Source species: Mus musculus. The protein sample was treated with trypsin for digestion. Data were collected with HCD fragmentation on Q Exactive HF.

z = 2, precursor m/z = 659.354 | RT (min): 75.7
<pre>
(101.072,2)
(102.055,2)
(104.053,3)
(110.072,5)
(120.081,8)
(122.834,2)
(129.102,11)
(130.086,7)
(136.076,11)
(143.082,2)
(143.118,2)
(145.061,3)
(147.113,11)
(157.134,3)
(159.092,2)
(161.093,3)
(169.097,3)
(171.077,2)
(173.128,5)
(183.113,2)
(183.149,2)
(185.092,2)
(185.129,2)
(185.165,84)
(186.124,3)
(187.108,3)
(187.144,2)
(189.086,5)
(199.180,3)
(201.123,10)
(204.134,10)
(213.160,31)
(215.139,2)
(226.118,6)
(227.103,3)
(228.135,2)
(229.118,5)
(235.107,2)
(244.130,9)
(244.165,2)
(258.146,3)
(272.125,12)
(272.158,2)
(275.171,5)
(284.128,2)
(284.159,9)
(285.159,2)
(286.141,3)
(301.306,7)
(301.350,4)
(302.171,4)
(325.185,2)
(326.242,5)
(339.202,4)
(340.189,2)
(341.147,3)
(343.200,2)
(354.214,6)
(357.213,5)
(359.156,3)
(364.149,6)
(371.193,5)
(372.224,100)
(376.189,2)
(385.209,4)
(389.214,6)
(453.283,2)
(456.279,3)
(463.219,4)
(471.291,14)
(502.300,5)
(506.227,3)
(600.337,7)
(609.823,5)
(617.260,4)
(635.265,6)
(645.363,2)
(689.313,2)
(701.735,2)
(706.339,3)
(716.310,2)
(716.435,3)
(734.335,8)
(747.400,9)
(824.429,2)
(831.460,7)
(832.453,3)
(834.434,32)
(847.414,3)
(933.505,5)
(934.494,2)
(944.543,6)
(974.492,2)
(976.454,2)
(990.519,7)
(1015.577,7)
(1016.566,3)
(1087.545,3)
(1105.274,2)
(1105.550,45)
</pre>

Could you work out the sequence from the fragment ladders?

The precursor at m/z 659.354, charge 2+, has a neutral mass of 1316.693 Da.

Reading the y ions from the C-terminus, with water plus a proton (19.018) as the start:
y1 147.113: +128.095 = K
y2 204.134: +57.021 = G
y3 275.171: +71.037 = A
y4 372.224: +97.053 = P
y5 471.291: +99.067 = V
y6 600.337: +129.046 = E
y7 747.400: +147.063 = F
y8 834.434: +87.034 = S
y9 933.505: +99.071 = V
y10 990.519: +57.014 = G
y11 1105.550: +115.031 = a gap consistent with D
Remainder from the last y ion to MH+: 212.15 = possibly L/I + V (order not shown)

The b ladder begins at 1.007 (a proton) and is read from the N-terminus:
b2 213.160: +212.153 = possibly L/I + V (order not shown)
b4 385.209: +172.049 = possibly D + G (order not shown)
b 847.414: +462.205 = a gap of unknown composition

Reading, N- to C-terminus: [212.153 Da][115.031 Da]GVSFEVPAGK (unresolved stretches are given as masses).

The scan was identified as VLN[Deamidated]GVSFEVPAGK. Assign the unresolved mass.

VL weighs 212.152, for the gap of 212.153.
N[Deamidated] weighs 115.027, for the gap of 115.031.
The whole peptide comes to 1316.698 Da, against 1316.693 measured.

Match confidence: very high
Annotation:
* 102.055 = imm E
* 120.081 = imm F
* 129.102 = y1-H2O
* 130.086 = y1-NH3
* 147.113 = y1
* 169.097 = int PA
* 185.165 = a2
* 186.124 = y2-H2O
* 187.108 = y2-NH3
* 201.123 = int LN[Deamidated]-CO
* 204.134 = y2
* 213.160 = b2
* 226.118 = int PAG
* 229.118 = int LN[Deamidated]
* 235.107 = int SF
* 244.130 = int GVS
* 258.146 = y3-NH3
* 272.125 = int N[Deamidated]GV
* 275.171 = y3
* 286.141 = int LN[Deamidated]G
* 325.185 = int VPAG
* 354.214 = y4-H2O
* 357.213 = a4
* 359.156 = int N[Deamidated]GVS
* 364.149 = int SFE
* 372.224 = y4
* 376.189 = int FEV
* 385.209 = b4
* 463.219 = int VSFE
* 471.291 = y5
* 600.337 = y6
* 609.823 = y12++
* 747.400 = y7
* 834.434 = y8
* 847.414 = b8
* 933.505 = y9
* 990.519 = y10
* 1087.545 = y11-H2O
* 1105.550 = y11